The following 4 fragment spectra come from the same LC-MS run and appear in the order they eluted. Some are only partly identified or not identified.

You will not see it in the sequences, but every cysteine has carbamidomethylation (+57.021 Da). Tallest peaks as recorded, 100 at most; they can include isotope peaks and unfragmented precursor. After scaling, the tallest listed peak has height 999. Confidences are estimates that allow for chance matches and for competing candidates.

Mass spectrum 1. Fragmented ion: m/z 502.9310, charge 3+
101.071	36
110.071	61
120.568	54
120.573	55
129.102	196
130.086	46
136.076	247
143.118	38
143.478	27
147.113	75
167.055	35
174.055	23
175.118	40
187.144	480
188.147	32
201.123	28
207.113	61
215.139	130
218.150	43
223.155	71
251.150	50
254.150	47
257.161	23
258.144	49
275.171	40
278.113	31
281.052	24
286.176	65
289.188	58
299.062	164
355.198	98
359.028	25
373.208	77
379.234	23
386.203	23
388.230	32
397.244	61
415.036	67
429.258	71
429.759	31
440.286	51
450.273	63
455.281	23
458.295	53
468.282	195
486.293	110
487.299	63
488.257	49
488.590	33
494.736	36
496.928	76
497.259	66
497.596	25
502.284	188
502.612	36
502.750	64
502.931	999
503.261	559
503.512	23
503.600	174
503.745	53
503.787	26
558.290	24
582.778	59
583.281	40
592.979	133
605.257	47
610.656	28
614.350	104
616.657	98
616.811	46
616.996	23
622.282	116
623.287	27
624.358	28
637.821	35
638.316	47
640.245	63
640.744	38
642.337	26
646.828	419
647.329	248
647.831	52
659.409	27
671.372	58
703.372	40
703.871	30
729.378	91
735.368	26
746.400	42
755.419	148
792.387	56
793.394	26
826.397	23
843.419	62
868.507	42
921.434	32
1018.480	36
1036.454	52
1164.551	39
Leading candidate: TIKKDEGIW[Dioxidation]EQK - highly likely, 90%
What each peak is: 502.931 is precursor 3+, 187.144 is a2, 646.828 is y10 2+, 647.329 is y10 2+ M+1, 129.102 is y1-H2O, 215.139 is b2, 622.282 is y4, 496.928 is precursor-H2O 3+, 147.113 is y1, 497.259 is precursor-H2O 3+ M+1, 582.778 is y9 2+, 792.387 is y6, 647.831 is y10 2+ M+2, 1036.454 is y8, 258.144 is y2-NH3, 605.257 is y4-NH3, 638.316 is y10-NH3 2+, 130.086 is y1-NH3, 616.811 is b10 2+, 275.171 is y2, 583.281 is y9 2+ M+1, 703.372 is y11 2+, 1164.551 is y9, 101.071 is imm Q, 637.821 is y10-H2O 2+, 188.147 is a2 M+1, 921.434 is y7, 703.871 is y11 2+ M+1, 623.287 is y4 M+1, 735.368 is y5, 793.394 is y6 M+1, 497.596 is precursor-H2O 3+ M+2, 386.203 is y3-H2O, 257.161 is y2-H2O

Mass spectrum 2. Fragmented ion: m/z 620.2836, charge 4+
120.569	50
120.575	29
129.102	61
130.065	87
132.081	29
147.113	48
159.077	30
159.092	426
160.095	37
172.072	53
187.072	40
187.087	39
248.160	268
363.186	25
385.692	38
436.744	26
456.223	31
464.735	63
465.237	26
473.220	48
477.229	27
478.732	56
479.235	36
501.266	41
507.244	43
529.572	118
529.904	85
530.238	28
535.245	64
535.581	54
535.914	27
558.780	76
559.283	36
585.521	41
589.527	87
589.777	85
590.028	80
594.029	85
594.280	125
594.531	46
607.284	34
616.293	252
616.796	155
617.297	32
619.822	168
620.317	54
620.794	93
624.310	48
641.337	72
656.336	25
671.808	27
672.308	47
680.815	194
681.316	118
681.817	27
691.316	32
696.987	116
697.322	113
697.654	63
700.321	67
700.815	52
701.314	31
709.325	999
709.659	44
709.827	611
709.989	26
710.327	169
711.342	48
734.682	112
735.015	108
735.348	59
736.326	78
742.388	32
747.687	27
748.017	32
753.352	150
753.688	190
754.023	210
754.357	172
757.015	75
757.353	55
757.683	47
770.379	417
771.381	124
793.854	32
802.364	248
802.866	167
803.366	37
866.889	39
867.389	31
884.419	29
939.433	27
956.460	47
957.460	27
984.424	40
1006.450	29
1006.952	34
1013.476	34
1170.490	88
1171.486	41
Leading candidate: unidentified

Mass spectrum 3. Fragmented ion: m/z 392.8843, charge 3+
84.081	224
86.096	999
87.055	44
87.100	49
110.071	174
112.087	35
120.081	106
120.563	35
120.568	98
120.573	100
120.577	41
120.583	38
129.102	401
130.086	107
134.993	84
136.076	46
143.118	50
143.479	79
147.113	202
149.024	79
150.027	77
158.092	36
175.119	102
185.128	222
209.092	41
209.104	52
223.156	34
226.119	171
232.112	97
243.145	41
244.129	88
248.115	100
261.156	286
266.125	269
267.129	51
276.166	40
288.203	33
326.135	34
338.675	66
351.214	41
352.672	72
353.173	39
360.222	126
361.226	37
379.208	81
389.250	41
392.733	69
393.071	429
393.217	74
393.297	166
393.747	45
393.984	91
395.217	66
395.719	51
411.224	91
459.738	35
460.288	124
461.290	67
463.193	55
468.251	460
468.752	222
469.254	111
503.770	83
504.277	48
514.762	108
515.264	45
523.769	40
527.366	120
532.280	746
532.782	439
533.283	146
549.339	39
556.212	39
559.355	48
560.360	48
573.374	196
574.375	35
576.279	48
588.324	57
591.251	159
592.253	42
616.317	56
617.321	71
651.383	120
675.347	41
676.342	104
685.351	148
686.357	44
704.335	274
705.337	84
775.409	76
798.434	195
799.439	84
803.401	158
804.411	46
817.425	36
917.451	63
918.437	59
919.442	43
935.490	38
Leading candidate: IGAHID[Dehydrated]DIVNK - more likely than not, 80%; else IGAHIDD[Dehydrated]IVNK - less likely, 10%
What each peak is (best match): 86.096 is imm L/I, 532.280 is y10 2+, 468.251 is y8 2+, 532.782 is y10 2+ M+1, 129.102 is y1-H2O, 261.156 is y2, 704.335 is b7, 266.125 is internal GAH, 84.081 is imm K-NH3, 468.752 is y8 2+ M+1, 147.113 is y1, 798.434 is y7, 110.071 is imm H, 685.351 is y6, 533.283 is y10 2+ M+2, 360.222 is y3, 469.254 is y8 2+ M+2, 130.086 is y1-NH3, 676.342 is a7, 244.129 is y2-NH3, 799.439 is y7 M+1, 705.337 is b7 M+1, 503.770 is y9 2+, 379.208 is b4, 352.672 is b7 2+, 463.193 is internal HID[Dehydrated]D, 209.104 is internal AH, 267.129 is internal GAH M+1, 143.118 is a2, 87.100 is imm L/I M+1, 504.277 is y9 2+ M+1, 87.055 is imm N, 686.357 is y6 M+1, 351.214 is a4, 243.145 is y2-H2O, 523.769 is y10-NH3 2+, 353.173 is b7 2+ M+1, 935.490 is y8, 361.226 is y3 M+1, 817.425 is b8, 459.738 is y8-NH3 2+, 326.135 is internal ID[Dehydrated]D

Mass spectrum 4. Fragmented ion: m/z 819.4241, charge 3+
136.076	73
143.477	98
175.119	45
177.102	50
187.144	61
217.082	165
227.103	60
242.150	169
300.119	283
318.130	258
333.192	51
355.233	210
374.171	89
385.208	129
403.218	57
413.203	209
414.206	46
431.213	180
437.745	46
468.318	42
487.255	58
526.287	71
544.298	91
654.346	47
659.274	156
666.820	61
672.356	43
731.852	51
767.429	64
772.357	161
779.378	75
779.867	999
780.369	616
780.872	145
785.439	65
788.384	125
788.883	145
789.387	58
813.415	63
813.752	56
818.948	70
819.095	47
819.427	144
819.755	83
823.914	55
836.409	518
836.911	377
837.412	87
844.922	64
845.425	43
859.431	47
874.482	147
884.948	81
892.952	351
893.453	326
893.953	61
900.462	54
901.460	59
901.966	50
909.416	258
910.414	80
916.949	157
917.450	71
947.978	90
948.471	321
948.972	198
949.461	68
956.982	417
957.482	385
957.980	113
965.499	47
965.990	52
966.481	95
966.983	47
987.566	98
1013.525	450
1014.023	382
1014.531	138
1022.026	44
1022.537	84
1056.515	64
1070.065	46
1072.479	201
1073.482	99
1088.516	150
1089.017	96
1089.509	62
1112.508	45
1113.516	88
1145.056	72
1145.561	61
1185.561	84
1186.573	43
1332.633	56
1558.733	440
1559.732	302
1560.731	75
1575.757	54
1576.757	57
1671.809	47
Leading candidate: unknown

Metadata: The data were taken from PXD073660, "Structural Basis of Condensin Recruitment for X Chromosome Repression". organism=Caenorhabditis elegans. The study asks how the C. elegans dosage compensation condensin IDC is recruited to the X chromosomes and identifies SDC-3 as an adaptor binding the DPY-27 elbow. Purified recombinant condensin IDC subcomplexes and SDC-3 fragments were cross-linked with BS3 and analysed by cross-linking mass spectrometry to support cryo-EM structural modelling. Sample conditions: treatment: BS3 cross-linking; dose: 0.5 mM BS3; extract: in-gel trypsin digest of cross-linked bands. The enzyme used for digestion was trypsin. Spectrometer: Orbitrap Ascend.